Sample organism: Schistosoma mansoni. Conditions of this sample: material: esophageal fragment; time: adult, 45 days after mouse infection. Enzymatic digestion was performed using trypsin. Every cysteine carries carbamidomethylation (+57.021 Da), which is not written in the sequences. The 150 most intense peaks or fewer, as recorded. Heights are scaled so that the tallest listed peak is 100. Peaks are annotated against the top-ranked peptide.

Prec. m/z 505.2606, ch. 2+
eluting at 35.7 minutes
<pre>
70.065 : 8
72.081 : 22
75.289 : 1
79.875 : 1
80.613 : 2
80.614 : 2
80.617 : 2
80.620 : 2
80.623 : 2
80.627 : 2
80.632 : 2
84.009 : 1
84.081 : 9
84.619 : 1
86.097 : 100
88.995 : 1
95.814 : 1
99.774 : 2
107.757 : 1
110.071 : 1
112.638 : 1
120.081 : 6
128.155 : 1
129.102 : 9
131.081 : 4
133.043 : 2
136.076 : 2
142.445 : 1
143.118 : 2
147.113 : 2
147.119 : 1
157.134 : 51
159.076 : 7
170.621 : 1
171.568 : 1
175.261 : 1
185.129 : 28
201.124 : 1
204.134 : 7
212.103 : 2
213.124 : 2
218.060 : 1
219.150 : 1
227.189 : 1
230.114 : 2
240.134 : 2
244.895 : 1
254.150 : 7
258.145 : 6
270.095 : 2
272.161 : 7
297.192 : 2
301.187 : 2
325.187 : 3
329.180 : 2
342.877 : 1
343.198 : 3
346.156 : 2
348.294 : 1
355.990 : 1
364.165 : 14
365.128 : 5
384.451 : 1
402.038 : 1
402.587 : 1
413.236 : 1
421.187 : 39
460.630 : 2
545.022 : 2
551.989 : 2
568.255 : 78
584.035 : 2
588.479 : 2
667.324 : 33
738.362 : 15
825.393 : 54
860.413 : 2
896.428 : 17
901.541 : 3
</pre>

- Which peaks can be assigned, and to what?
  m/z 147.113: y1
m/z 204.134: y2
m/z 364.165: y3
m/z 421.187: y4
m/z 568.255: y5
m/z 667.324: y6
m/z 738.362: y7
m/z 825.393: y8
m/z 896.428: y9
m/z 185.129: b2
m/z 272.161: b3
m/z 343.198: b4
m/z 129.102: y1-H2O
m/z 346.156: y3-H2O
m/z 254.150: b3-H2O
m/z 325.187: b4-H2O
m/z 157.134: a2
m/z 131.081: int(AS-CO)
m/z 159.076: int(AS)
m/z 212.103: int(ASA-H2O)
m/z 218.060: int(GC)
m/z 230.114: int(ASA)
m/z 240.134: int(SAV-H2O)
m/z 258.145: int(SAV)
m/z 329.180: int(ASAV)
m/z 365.128: int(FGC)
m/z 72.081: immonium V
m/z 84.081: immonium K-NH3
m/z 86.097: immonium L/I
m/z 120.081: immonium F
m/z 133.043: immonium C(cam)

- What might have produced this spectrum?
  {"LASAVFGCGK": "99%"}

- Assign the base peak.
  Identity of m/z 86.097: immonium L/I - the immonium ion of leucine or isoleucine.

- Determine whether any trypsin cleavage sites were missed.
  None were missed.